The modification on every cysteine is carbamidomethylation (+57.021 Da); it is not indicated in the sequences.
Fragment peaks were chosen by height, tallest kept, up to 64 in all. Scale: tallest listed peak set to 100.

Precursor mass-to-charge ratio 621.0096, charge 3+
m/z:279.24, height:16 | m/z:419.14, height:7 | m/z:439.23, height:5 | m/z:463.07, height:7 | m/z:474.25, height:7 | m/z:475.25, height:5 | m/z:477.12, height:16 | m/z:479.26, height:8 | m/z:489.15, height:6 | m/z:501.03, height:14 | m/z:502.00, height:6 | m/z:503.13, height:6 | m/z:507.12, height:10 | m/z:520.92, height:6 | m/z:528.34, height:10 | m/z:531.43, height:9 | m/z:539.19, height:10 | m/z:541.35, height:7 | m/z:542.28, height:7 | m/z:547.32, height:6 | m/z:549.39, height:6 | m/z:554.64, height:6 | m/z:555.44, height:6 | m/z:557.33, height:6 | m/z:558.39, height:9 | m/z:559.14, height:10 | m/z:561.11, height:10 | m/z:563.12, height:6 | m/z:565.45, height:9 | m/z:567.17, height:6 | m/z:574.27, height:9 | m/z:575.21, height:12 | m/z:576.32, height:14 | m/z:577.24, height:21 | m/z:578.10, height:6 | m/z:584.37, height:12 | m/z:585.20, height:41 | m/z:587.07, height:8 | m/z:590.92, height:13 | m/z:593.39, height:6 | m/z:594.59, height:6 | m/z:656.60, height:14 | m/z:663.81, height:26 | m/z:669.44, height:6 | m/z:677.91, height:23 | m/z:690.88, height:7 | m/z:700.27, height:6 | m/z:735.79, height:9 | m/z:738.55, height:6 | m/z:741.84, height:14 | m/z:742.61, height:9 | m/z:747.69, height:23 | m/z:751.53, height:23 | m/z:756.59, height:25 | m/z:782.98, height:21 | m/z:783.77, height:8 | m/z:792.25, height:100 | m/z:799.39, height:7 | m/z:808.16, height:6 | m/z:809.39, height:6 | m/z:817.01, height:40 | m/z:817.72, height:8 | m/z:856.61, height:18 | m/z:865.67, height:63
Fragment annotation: 279.24 y2+ +FL; 817.01 y15++; 585.20 b5+; 656.60 b12++; 756.59 b14++ +SL; 792.25 b15++ +A; 865.67 b16++ +F; 590.92 b11-H2O++; 747.69 b14-H2O++; 782.98 b15-H2O++; 856.61 b16-H2O++
Proposed peptide: DIPCVKLAETALSLAFL - very high, 99%
Elemental formula: C85H141N19O25S; Theoretical neutral mass: 1860.0067 Da; Precursor error: +0.2 ppm; Cleavages seen: 6 of 16; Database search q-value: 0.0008; Source protein: Adenosine 5'-monophosphoramidase hnt1 (hnt1, O94586); Location: 12-28; Protein's organism: Schizosaccharomyces pombe; Measured neutral mass: 1860.007 Da

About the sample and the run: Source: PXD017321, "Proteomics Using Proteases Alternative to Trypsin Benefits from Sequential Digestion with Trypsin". The sample comes from Schizosaccharomyces pombe OY26. The sample: strain: oy26; material: whole cell lysate; extract: in-gel digest with AspN. The digesting enzyme was Asp-N. For these measurements the instrument was LTQ Orbitrap Elite and fragmentation was done by CID. Fragment masses are of low resolution, good to about 0.5 m/z.